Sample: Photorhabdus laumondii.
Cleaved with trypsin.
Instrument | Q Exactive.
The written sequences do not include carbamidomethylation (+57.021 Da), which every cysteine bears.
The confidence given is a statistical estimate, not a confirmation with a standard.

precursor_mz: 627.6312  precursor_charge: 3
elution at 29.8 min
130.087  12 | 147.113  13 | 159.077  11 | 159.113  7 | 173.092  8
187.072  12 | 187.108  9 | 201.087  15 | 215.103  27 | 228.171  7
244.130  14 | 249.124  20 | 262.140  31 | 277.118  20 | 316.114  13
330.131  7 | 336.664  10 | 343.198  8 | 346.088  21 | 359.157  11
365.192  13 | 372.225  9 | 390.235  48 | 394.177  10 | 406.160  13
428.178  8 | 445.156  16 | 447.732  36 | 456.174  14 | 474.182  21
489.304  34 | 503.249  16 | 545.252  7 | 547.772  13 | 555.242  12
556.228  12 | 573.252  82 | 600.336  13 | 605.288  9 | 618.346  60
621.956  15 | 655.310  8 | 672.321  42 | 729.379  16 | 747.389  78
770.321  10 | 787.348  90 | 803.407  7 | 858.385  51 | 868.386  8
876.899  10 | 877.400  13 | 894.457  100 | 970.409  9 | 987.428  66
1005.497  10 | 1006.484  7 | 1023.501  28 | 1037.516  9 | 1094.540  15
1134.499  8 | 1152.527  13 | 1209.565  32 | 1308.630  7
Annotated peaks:
* 147.113 = y1 +K
* 262.140 = y2 +D
* 390.235 = y3 +K
* 489.304 = y4 +V
* 618.346 = y5 +E
* 747.389 = y6 +E
* 894.457 = y7 +F
* 447.732 = y7++
* 1023.501 = y8 +E
* 1094.540 = y9 +A
* 547.772 = y9++
* 1209.565 = y10 +D
* 605.288 = y10++
* 1308.630 = y11 +V
* 876.899 = y15++
* 244.130 = b2 +KD
* 359.157 = b3 +D
* 474.182 = b4 +D
* 573.252 = b5 +V
* 672.321 = b6 +V
* 336.664 = b6++
* 787.348 = b7 +D
* 394.177 = b7++
* 858.385 = b8 +A
* 987.428 = b9 +E
* 1134.499 = b10 +F
* 130.087 = y1-NH3
* 372.225 = y3-H2O
* 187.108 = y3-NH3++
* 600.336 = y5-H2O
* 729.379 = y6-H2O
* 365.192 = y6-H2O++
* 1005.497 = y8-H2O
* 503.249 = y8-H2O++
* 868.386 = y15-NH3++
* 456.174 = b4-H2O
* 555.242 = b5-H2O
* 556.228 = b5-NH3
* 770.321 = b7-NH3
* 970.409 = b9-NH3
* 545.252 = a5
* 621.956 = prec-NH3+++
* 159.077 = internal DA-CO
* 173.092 = internal AE-CO
* 187.072 = internal DA
* 201.087 = internal AE
* 215.103 = internal DV
* 228.171 = internal VK
* 249.124 = internal EF-CO
* 277.118 = internal EF
* 316.114 = internal DAE
* 330.131 = internal DDV
* 343.198 = internal VKD
* 346.088 = internal DDD
* 406.160 = internal EFE
* 445.156 = internal DDDV
* 877.400 = y15++ isotope
* 1006.484 = y8-H2O isotope
Peptide call: KDDDVVDAEFEEVKDK, probability 99%
Theoretical neutral mass: 1879.8687 Da | Precursor mass error: +1.6 ppm | Explained intensity: 96% | Bonds covered: 15 of 15 | Source protein: Chaperone protein DnaK (dnaK, Q7N8Y4) | Observed mass: 1879.872 Da | Stretches of unproven order: none